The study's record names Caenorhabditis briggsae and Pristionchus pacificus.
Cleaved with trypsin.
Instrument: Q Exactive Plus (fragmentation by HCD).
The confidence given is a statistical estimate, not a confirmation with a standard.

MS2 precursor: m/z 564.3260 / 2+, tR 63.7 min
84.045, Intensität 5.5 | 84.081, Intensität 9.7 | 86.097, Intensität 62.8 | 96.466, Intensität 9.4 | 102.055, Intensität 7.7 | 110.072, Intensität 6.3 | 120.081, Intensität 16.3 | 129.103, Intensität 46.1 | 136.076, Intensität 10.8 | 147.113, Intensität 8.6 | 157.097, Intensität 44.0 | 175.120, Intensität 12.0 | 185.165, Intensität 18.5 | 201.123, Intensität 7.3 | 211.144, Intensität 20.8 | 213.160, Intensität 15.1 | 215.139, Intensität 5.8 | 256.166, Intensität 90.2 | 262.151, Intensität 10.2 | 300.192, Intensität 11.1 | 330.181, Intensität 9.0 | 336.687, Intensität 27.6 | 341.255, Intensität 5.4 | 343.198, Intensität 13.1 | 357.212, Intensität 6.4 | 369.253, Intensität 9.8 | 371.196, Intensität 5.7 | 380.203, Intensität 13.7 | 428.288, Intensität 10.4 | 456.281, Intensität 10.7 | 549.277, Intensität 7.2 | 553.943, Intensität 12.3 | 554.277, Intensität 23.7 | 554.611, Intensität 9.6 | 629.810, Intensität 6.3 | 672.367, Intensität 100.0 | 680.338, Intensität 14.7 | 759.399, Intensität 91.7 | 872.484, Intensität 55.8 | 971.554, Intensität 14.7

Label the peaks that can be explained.
84.045 immonium E-H2O, 86.097 immonium L/I, 102.055 immonium E, 129.103 a2, 157.097 b2, 175.120 y1, 185.165 internal VL-CO, 201.123 internal LS, 213.160 internal VL, 256.166 b3, 262.151 y2, 300.192 internal VLS, 336.687 y6^2, 341.255 a4, 369.253 b4, 371.196 y7-H2O^2, 380.203 y7^2, 428.288 a5, 456.281 b5, 672.367 y6, 759.399 y7, 872.484 y8, 971.554 y9

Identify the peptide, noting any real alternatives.
GVVLSPALESR 0.99

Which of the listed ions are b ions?
b2, b3, b4 and b5.

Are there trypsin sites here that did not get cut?
There are none.